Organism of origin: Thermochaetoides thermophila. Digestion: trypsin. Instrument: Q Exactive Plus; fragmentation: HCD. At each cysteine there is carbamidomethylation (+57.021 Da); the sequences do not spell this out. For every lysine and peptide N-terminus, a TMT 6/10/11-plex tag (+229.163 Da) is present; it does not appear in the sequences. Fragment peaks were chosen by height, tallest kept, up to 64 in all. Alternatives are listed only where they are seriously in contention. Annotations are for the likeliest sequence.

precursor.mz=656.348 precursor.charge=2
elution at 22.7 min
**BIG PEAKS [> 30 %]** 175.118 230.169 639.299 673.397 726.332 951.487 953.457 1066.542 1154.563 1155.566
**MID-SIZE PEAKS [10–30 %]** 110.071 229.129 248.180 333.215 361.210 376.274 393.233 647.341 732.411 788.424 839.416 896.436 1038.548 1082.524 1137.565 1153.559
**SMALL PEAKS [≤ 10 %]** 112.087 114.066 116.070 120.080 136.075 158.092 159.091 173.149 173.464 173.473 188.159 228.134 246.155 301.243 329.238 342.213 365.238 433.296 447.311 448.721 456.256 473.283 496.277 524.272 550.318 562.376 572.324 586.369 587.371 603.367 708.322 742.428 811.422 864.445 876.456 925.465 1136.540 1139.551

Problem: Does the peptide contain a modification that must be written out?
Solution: No reportable modification.

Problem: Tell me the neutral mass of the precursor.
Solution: Neutral mass = 2 × (m/z − 1.00728) = 1310.681 Da.

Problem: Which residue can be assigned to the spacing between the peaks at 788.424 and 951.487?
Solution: The separation is 163.063, consistent with tyrosine (Y) at residue mass 163.063.

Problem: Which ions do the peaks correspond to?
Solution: 175.118 = y(1) +R | 246.155 = y(2) +A | 473.283 = y(5) +GGL | 586.369 = y(6) +L | 673.397 = y(7) +S | 788.424 = y(8) +D | 951.487 = y(9) +Y | 361.210 = b(1) +M | 524.272 = b(2) +Y | 639.299 = b(3) +D | 726.332 = b(4) +S | 839.416 = b(5) +L | 896.436 = b(6) +G | 953.457 = b(7) +G | 1066.542 = b(8) +L | 158.092 = y(1)-NH3 | 229.129 = y(2)-NH3 | 342.213 = y(3)-NH3 | 456.256 = y(5)-NH3 | 708.322 = b(4)-H2O | 333.215 = a(1) | 496.277 = a(2) | 811.422 = a(5) | 925.465 = a(7) | 1038.548 = a(8) | 647.341 = parent-H2O++ | 228.134 = LGG internal | 112.087 = R-NH3 immonium | 136.075 = Y immonium | 230.169 = intact tag

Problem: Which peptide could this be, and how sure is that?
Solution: MYDSLGGLAR (confidence 0.99)